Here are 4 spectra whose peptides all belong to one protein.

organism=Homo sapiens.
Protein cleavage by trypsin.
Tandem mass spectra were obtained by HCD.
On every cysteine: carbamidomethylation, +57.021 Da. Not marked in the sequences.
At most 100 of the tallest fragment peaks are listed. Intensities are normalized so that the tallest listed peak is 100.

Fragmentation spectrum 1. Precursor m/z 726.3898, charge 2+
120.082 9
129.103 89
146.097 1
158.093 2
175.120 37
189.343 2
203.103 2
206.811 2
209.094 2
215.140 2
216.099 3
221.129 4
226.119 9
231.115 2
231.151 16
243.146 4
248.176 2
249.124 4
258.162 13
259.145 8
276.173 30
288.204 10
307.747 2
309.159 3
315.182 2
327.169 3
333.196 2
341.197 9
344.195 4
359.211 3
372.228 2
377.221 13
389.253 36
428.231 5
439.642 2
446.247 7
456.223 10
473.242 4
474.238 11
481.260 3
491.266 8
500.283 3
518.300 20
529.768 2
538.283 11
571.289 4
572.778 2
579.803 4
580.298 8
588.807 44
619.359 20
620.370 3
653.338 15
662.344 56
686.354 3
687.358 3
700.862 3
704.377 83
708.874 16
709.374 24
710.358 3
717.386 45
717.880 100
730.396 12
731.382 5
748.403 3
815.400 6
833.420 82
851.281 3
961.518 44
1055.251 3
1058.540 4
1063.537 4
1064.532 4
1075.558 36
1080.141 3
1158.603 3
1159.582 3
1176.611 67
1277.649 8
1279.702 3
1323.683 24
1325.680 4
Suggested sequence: KFTNKEWETIR
P(correct): 0.99
Fragment matches: 717.880 prec-NH3 2+, 704.377 y5, 833.420 y6, 1176.611 y9, 662.344 y10 2+, 717.386 prec-H2O 2+, 588.807 y9 2+, 961.518 y7, 175.120 y1, 389.253 y3, 1075.558 y8, 276.173 b2, 1323.683 y10, 518.300 y4, 619.359 b5, 653.338 y10-H2O 2+, 377.221 b3, 258.162 b2-H2O, 730.396 b6-H2O, 538.283 y8 2+, 474.238 b4-NH3, 288.204 y2, 120.082 F immonium, 491.266 b4, 259.145 b2-NH3, 580.298 y9-NH3 2+, 1277.649 b10, 815.400 y6-H2O, 731.382 b6-NH3, 221.129 int(FT-CO), 249.124 int(FT), 1064.532 b8 M+1, 344.195 int(TNK), 579.803 y9-H2O 2+, 243.146 int(NK), 1058.540 y8-NH3, 473.242 int(TNKE), 1063.537 b8, 1159.582 y9-NH3, 1158.603 y9-H2O, 748.403 b6, 481.260 y7 2+, 216.099 int(TN), 500.283 y4-H2O, 687.358 y5-NH3, 359.211 b3-H2O, 529.768 y8-NH3 2+, 372.228 y3-NH3, 248.176 a2, 215.140 int(TI), 231.115 int(FT-H2O), 158.093 y1-NH3

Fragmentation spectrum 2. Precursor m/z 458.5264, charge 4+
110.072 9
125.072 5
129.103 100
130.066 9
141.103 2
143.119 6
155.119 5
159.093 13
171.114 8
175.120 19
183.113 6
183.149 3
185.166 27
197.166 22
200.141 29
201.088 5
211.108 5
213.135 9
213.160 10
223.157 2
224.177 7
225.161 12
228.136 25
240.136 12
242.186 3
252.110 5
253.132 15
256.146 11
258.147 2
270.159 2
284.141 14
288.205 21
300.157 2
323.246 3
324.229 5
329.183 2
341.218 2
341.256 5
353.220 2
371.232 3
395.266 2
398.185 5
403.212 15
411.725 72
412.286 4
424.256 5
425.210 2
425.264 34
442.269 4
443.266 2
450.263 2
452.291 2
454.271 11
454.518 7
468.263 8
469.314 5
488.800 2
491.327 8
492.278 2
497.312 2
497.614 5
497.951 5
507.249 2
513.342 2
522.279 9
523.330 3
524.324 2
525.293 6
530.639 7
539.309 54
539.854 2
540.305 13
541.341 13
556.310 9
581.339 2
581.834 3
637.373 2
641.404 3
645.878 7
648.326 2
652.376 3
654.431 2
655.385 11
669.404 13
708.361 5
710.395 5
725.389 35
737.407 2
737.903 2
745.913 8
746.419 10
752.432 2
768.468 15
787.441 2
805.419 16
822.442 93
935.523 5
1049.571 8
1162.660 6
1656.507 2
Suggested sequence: KLVAEKLNIPWNHIR
P(correct): 0.99
Fragment matches: 822.442 y6, 411.725 y6 2+, 539.309 y4, 725.389 y5, 425.264 y3, 200.141 int(LN-CO), 185.166 int(LV-CO), 228.136 int(LN), 288.205 y2, 175.120 y1, 805.419 y6-NH3, 403.212 y6-NH3 2+, 284.141 int(PW), 159.093 W immonium, 541.341 b5, 240.136 int(EK-H2O), 225.161 b2-NH3, 256.146 int(PW-CO), 454.271 prec-NH3 4+, 746.419 y12 2+ M+1, 213.160 int(LV), 213.135 y3 2+, 522.279 y4-NH3, 110.072 H immonium, 171.114 int(VA), 745.913 y12 2+, 468.263 y7 2+, 1049.571 y8, 645.878 y10 2+, 454.518 prec-NH3 4+ M+1, 530.639 y13 3+, 224.177 b2-H2O, 143.119 int(VA-CO), 1162.660 y9, 525.293 y8 2+, 469.314 int(KLNI), 398.185 int(PWN), 497.951 y12 3+ M+1, 497.614 y12 3+, 935.523 y7, 324.229 b3-NH3, 710.395 y11 2+, 708.361 y5-NH3, 341.256 b3, 252.110 int(NH), 201.088 int(AE), 442.269 int(AEKL), 581.834 y9 2+, 323.246 b3-H2O, 523.330 b5-H2O, 242.186 b2, 371.232 int(EKL), 341.218 int(LNI), 353.220 int(EKL-H2O), 737.903 y12-NH3 2+ M+1, 270.159 y4 2+, 637.373 y10-NH3 2+, 258.147 int(EK), 737.407 y12-NH3 2+, 329.183 int(AEK), 395.266 b4-NH3, 648.326 int(PWNHI), 513.342 a5, 300.157 int(VAE)

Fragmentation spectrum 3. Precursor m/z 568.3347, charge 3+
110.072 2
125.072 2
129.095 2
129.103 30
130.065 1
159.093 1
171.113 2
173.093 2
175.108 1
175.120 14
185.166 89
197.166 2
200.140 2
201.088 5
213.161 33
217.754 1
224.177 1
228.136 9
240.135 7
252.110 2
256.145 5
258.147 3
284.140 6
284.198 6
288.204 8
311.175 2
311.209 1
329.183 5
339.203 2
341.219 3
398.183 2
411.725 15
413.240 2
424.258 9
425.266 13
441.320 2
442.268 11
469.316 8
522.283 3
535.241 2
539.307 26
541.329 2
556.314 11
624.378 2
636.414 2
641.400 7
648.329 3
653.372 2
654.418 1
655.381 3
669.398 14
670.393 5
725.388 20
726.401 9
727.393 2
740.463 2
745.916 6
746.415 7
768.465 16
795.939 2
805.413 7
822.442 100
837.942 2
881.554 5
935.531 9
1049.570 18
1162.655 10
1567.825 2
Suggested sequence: LVAEKLNIPWNHIR
P(correct): 0.99
Fragment matches: 822.442 y6, 185.166 a2, 213.161 b2, 539.307 y4, 725.388 y5, 1049.570 y8, 768.465 b7, 411.725 y6 2+, 175.120 y1, 425.266 y3, 442.268 int(AEKL), 1162.655 y9, 935.531 y7, 228.136 int(LN), 288.204 y2, 469.316 int(KLNI), 240.135 int(EK-H2O), 746.415 y12 2+ M+1, 805.413 y6-NH3, 745.916 y12 2+, 284.198 b3, 284.140 int(PW), 329.183 int(AEK), 256.145 int(PW-CO), 201.088 int(AE), 881.554 b8, 258.147 int(EK), 522.283 y4-NH3, 648.329 int(PWNHI), 341.219 int(LNI), 398.183 int(PWN), 413.240 b4, 535.241 int(PWNH), 636.414 b6-H2O, 171.113 int(VA), 252.110 int(NH), 173.093 int(AE-CO), 200.140 int(LN-CO), 110.072 H immonium, 311.175 int(AEK-H2O), 654.418 b6, 159.093 W immonium

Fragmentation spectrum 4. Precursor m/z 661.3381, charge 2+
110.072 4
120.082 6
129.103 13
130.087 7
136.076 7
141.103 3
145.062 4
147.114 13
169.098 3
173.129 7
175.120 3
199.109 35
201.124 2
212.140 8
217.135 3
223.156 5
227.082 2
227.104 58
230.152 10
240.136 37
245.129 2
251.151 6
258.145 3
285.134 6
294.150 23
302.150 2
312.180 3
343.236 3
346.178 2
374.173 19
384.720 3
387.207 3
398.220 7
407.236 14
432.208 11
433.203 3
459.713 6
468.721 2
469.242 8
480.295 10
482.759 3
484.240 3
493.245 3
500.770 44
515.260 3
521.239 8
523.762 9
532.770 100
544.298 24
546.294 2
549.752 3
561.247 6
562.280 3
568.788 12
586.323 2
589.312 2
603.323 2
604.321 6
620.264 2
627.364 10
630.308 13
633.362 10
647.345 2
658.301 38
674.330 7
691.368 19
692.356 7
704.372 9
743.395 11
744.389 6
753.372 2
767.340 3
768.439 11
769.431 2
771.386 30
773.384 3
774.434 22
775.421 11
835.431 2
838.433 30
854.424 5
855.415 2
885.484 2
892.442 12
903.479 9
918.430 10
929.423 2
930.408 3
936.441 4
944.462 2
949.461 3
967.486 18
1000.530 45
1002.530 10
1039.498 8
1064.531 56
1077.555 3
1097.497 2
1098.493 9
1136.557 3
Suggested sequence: GSIPEFFHIM[Oxidation]K
P(correct): 0.99
Fragment matches: 532.770 y8 2+, 1064.531 y8, 1000.530 y8-CH4SO, 500.770 y8-CH4SO 2+, 658.301 int(PEFFH), 240.136 b3-H2O, 771.386 int(PEFFHI), 838.433 y6, 544.298 y4, 294.150 y2, 774.434 y6-CH4SO, 374.173 int(PEF), 691.368 y5, 967.486 y7, 407.236 y3, 129.103 y1-H2O, 147.114 y1, 432.208 int(FFH), 230.152 a3, 480.295 y4-CH4SO, 627.364 y5-CH4SO, 903.479 y7-CH4SO, 523.762 y8-H2O 2+, 674.330 y5-NH3, 130.087 y1-NH3, 398.220 int(FHI), 561.247 int(EFFH), 120.082 F immonium, 110.072 H immonium, 145.062 b2, 258.145 b3, 343.236 y3-CH4SO, 949.461 y7-H2O, 484.240 b5, 589.312 y9 2+

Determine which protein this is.
L-aminoadipate-semialdehyde dehydrogenase-phosphopantetheinyl transferase (AASDHPPT, Q9NRN7).

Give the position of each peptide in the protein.
KLVAEKLNIPWNHIR (69-83), LVAEKLNIPWNHIR (70-83), GSIPEFFHIMK (139-149), KFTNKEWETIR (151-161).

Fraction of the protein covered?
37 of 309 residues (12%).